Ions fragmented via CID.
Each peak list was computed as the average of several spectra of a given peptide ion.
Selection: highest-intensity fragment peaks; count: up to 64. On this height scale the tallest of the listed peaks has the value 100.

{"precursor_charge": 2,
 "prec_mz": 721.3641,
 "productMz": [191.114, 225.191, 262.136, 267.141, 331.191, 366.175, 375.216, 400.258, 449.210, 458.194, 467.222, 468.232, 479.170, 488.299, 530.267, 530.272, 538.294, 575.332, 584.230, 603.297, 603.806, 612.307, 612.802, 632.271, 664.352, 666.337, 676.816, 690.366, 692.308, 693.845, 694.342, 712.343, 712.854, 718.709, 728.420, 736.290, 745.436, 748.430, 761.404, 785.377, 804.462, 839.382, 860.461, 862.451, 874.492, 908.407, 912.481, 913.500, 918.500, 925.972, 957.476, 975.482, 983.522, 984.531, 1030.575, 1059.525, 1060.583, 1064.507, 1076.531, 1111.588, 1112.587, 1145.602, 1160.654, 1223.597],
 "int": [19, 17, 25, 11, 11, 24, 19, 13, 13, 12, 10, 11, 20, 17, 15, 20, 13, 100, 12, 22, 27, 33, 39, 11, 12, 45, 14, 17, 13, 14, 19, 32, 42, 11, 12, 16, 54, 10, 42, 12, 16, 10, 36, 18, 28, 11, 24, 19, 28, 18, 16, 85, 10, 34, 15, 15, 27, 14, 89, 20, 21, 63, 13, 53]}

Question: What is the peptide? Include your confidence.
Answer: AFFTDDGISLLDK
Est. probability: 0.99

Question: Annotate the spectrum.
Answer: 191.114 [a2], 262.136 [y2], 366.175 [b3], 375.216 [y3], 449.210 [b4-H2O], 467.222 [b4], 479.170 [int(FTDD)], 488.299 [y4], 575.332 [y5], 603.297 [y11-H2O 2+], 603.806 [y11-H2O 2+ iso1], 612.307 [y11 2+], 612.802 [y11 2+ iso1], 712.343 [precursor-H2O 2+], 712.854 [precursor-H2O 2+ iso1], 736.290 [b7-H2O], 745.436 [y7], 860.461 [y8], 957.476 [y9-H2O], 975.482 [y9], 1076.531 [y10], 1223.597 [y11]

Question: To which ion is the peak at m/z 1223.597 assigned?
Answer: m/z 1223.597 = y11; the last 11 residues (FTDDGISLLDK), charge 1+.

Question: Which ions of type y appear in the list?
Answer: y2, y3, y4, y5, y7, y8, y9, y10 and y11.

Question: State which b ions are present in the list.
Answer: b3 and b4.

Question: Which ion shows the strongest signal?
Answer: The peak at m/z 575.332 is assigned to y5, which represents the last 5 residues (SLLDK), charge 1+.